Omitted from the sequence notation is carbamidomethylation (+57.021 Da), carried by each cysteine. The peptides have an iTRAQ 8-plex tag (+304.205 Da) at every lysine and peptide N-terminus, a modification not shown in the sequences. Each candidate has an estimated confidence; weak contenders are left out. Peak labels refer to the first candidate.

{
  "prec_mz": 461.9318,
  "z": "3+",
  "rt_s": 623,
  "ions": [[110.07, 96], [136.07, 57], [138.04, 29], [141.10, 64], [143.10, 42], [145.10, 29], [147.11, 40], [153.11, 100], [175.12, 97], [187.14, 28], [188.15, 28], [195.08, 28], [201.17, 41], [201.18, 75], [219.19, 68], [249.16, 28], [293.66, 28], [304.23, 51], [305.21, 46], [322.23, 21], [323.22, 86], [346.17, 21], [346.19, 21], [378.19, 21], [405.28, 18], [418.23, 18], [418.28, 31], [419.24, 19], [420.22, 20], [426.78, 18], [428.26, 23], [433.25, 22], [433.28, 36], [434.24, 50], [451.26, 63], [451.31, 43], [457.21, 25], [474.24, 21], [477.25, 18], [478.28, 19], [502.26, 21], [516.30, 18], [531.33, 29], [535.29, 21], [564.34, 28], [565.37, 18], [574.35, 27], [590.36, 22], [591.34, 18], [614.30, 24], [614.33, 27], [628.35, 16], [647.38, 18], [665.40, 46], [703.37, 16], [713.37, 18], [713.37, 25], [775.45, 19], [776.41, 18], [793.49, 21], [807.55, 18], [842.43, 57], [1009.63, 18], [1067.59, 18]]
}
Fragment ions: 175.12 = y1 +R, 451.26 = y3 +YI, 564.34 = y4 +I, 665.40 = y5 +T, 433.28 = b1 +Q, 591.34 = b3 +TG, 433.25 = y3-H2O, 434.24 = y3-NH3, 647.38 = y5-H2O, 775.45 = y6-H2O, 405.28 = a1, 136.07 = immonium Y
Top hit: QTGQTIYIR (confidence 99%)
Modifications: only the fixed ones | Chemical formula: C54[13C]7H102N17[15N]O18 | Monoisotopic mass: 1382.7825 Da | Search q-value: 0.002 | Residues the ladder does not order: T2-G3, Y7-I8

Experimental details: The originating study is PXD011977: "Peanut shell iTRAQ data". The origin of the sample is Arachis hypogaea. The sample: run type: fraction series; material: shell; extract: high-pH reversed-phase peptide fraction; itraq channels: mixed treatment conditions. Digestion of the proteins employed trypsin. Instrument | TripleTOF 5600.